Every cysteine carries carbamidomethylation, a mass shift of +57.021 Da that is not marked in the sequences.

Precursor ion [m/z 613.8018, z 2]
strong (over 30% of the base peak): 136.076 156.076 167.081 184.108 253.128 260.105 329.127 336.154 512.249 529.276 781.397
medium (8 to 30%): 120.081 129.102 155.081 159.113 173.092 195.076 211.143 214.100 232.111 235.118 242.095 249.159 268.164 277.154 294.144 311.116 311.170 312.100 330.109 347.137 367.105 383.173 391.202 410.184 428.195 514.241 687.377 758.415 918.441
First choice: QMSVPGIFNPH
Match probability: 0.99
Precursor error: -1.9 ppm
Backbone bonds with an ion: 6 of 10
Protein's organism: Homo sapiens
Specificity: one end was not made by the enzyme
Residues the ladder does not order: Q1-M2, P5-I7, F8-N9
Peak annotations:
y1 +H 156.08
y2 +P 253.13
y4 +FN 514.24
y7 +PGI 781.40
y7^2+ 391.20
b2 +QM 260.11
b3 +S 347.14
y2-18 235.12
b2-18 242.10
b3-18 329.13
b3-17 330.11
b4-18 428.20
a2 232.11
internal-PG 155.08
internal-PGI 268.16
internal-PGIFN 529.28
imm(F) 120.08

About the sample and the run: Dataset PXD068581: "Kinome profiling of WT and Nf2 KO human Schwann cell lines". Source species: Homo sapiens. The sample: strain: hTERT ipn02.3 2lambda Schwann cell line; material: cultured Schwann cells; genotype: NF2 knockout; clone: NF2 knockout clone 3; medium: DMEM with 10% fetal bovine serum; extract: multiplexed kinase inhibitor bead (MIB) enrichment. Digestion was done with trypsin. Which instrument and fragmentation? Q Exactive HF and HCD.